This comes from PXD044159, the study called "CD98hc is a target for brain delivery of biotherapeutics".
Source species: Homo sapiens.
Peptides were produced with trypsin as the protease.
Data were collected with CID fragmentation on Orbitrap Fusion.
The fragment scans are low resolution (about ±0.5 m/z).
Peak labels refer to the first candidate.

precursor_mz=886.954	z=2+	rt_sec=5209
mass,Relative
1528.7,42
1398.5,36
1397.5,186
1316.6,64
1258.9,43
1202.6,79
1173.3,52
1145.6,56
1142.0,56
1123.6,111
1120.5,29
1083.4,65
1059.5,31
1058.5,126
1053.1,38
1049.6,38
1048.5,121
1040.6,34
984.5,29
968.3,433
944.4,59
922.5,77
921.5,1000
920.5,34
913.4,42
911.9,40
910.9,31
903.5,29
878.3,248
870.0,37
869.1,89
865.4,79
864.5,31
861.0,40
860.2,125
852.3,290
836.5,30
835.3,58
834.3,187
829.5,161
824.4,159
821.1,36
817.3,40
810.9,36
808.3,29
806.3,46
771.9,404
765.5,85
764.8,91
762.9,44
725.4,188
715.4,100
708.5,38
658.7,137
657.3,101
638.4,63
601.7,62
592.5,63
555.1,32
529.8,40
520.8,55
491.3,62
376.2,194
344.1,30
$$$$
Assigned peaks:
344.1 b3
376.2 y1
491.3 y2
529.8 y7²⁺
601.7 y9²⁺
638.4 y3
658.7 y10²⁺
715.4 y11²⁺ or b7
725.4 y4
771.9 y12²⁺
806.3 y5-H2O
824.4 y5
829.5 y13²⁺
834.3 b8-H2O
852.3 b8
903.5 y6-H2O
921.5 y6
922.5 y6+i
1040.6 y7-H2O
1048.5 b10
1049.6 b10+i
1058.5 y7
1059.5 y7+i
1145.6 y8
1202.6 y9
1316.6 y10
1397.5 b13
1398.5 b13+i
Assignment: DDILNGSHPVSFDK[+229.1629]
Assignment confidence: 99%
Molecular formula: C75[13C]4H122N19[15N]O26
Monoisotopic mass: 1771.8944 Da
Matched intensity: 62%
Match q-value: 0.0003
Taxon: Homo sapiens